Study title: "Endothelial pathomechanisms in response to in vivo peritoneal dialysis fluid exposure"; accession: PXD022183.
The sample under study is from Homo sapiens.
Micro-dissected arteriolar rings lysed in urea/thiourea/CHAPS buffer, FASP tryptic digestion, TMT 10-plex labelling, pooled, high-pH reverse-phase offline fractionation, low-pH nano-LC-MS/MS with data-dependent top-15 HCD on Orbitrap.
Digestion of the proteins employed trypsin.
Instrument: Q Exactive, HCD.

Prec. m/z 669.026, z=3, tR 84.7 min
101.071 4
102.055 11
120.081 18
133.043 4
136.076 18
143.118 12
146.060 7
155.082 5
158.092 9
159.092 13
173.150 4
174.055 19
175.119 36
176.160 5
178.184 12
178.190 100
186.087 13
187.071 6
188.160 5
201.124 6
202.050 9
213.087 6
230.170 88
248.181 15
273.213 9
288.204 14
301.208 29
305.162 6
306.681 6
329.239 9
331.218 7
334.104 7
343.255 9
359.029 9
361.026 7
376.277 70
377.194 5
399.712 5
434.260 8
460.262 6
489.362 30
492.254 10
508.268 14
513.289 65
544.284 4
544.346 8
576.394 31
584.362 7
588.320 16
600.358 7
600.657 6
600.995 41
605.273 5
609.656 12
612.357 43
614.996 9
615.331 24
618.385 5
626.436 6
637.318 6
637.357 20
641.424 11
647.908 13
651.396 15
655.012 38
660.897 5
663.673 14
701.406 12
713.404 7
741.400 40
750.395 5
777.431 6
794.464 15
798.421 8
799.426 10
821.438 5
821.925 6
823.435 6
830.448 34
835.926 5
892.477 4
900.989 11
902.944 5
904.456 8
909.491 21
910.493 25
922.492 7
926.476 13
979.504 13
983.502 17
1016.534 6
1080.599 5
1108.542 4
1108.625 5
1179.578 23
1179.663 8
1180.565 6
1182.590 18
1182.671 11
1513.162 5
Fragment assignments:
| m/z | ion |
|---|---|
| 376.277 | y1 +K[TMT6plex] |
| 489.362 | y2 +L |
| 576.394 | y3 +S |
| 794.464 | y4 +W[Dioxidation] |
| 909.491 | y5 +D |
| 301.208 | b1 +[TMT6plex]-A |
| 513.289 | b3 +PD |
| 612.357 | b4 +V |
| 741.400 | b5 +E |
| 798.421 | b6 +G |
| 926.476 | b7 +Q |
| 983.502 | b8 +G |
| 777.431 | y4-17 |
| 273.213 | a1 |
| 584.362 | a4 |
| 713.404 | a5 |
| 101.071 | imm Q |
| 102.055 | imm E |
| 159.092 | imm W |
| 230.170 | tag ion |
| 910.493 | y5 M+1 |
Proposed peptide: [TMT6plex]-APDVEGQGLDW[Dioxidation]SLK[TMT6plex] (highly likely, 90%)
PTMs: a TMT 6/10/11-plex tag on the N-terminus, dioxidation on W11 and a TMT 6/10/11-plex tag on K14 | Chemical formula: C83[13C]8H143N19[15N]2O29 | Share of listed intensity explained: 38% | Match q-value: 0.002 | Protein: Neuroblast differentiation-associated protein AHNAK (AHNAK, Q09666) | Location: 1112-1125 | Residues the ladder does not order: P2-D3